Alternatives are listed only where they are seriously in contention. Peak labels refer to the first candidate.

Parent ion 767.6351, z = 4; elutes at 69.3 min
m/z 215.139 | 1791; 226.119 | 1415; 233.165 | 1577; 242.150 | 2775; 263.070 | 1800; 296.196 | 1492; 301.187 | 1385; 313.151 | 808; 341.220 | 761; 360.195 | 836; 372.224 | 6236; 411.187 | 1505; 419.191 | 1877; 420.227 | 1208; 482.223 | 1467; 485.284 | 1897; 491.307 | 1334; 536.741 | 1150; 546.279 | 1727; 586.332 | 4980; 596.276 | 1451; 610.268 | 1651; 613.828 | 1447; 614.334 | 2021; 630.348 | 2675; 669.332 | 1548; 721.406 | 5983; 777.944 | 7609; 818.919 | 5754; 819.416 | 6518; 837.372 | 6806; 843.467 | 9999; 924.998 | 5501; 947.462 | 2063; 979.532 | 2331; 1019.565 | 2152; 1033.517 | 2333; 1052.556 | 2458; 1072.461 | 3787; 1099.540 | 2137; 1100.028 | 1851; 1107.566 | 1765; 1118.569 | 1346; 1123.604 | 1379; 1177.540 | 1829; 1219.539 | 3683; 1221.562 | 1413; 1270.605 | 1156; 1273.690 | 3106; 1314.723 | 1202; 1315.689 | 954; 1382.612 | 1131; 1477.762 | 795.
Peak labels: [(301.187, "y3 +GPK"), (372.224, "y4 +A"), (614.334, "y11^2"), (721.406, "y13^2 +TL"), (777.944, "y14^2 +L"), (843.467, "y15^2 +M"), (924.998, "y16^2 +Y"), (1072.461, "b9"), (536.741, "b9^2"), (1219.539, "b10 +F"), (610.268, "b10^2"), (1382.612, "b11 +Y"), (1100.028, "b18^2"), (226.119, "internal-AGP")]
Best candidate: YAQEHDITNFYMLTLDKDRIIDAGPK - highly likely
Modifications: none; Molecular formula: C137H211N35O43S; Cleavages seen: 9 of 25; Protein's organism: Mus musculus; Observed mass: 3066.511 Da; Order not shown by the fragments: Y1-N9, T14-L15, D16-D18, R19-D22, G24-K26

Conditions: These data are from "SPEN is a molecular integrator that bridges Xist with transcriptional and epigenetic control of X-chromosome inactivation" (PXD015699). Species sampled: Mus musculus. Conditions of this sample: material: nuclear extract; extract: GFP-trap immunoprecipitate. Enzymatic digestion was performed using trypsin. Fragmentation by HCD; spectra measured on Q Exactive HF-X.